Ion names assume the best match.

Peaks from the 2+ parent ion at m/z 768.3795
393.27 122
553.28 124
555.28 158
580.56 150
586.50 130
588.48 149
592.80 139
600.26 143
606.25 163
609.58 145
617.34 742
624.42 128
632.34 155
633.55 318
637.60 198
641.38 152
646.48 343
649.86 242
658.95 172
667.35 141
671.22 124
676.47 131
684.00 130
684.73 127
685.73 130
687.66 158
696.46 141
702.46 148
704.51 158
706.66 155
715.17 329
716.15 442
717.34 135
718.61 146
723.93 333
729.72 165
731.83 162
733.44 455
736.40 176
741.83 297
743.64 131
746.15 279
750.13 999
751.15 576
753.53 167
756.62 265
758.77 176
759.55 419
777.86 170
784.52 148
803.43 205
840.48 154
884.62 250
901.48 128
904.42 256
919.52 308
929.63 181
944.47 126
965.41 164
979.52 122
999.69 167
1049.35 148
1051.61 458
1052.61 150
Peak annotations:
* 617.34 = y5
* 716.15 = y6 +V
* 803.43 = y7 +S
* 904.42 = y8 +T
* 1051.61 = y9 +F
* 632.34 = b6
* 733.44 = b7 +T
* 919.52 = b9 +SV
* 600.26 = y5-NH3
* 901.48 = b9-H2O
* 759.55 = precursor-H2O²⁺
* 717.34 = y6 iso1
* 1052.61 = y9 iso1
Potential peptides: {"GQGEIFTSVPNQMK": "leaning, 70%"}

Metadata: Conditions of this sample: organism: Bacillus subtilis; strain: 168 trp+; material: cells; extract: Arg-C digest; method: LTQ Orbitrap Elite, CID. Fragmentation method: CID. Fragment m/z values are accurate only to about 0.5.